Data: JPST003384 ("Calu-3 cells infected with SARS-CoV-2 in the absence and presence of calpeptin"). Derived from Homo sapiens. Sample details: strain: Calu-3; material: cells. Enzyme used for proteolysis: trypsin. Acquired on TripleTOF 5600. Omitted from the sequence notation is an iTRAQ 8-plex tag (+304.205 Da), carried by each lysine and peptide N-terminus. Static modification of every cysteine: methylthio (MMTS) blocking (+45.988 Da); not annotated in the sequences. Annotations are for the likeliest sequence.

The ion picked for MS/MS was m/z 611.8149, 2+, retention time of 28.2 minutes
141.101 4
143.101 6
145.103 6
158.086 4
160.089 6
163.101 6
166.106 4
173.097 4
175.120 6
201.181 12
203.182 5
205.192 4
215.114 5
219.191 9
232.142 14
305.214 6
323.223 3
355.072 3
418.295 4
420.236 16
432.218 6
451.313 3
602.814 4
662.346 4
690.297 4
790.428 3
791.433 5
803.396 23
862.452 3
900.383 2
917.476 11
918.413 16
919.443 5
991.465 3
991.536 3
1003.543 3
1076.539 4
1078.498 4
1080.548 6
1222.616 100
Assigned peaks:
m/z 175.120: y1
m/z 232.142: y2
m/z 432.218: y4
m/z 690.297: y6
m/z 803.396: y7
m/z 420.236: b1
m/z 862.452: b5
m/z 215.114: y2-NH3
m/z 602.814: precursor-H2O²⁺
m/z 305.214: whole tag
Assignment: DLEEAEGR
Est. probability: 0.99
Alternatives: none
Mods: only the fixed ones
Formula: C43[13C]7H83N14[15N]O20
Precursor mass error: +0.7 ppm
Intensity explained: 26%
Cleavages seen: 6 of 7
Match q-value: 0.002
From protein: Delta-1-pyrroline-5-carboxylate synthase (ALDH18A1, P54886)
Position in protein: 410-417
Observed mass: 1221.615 Da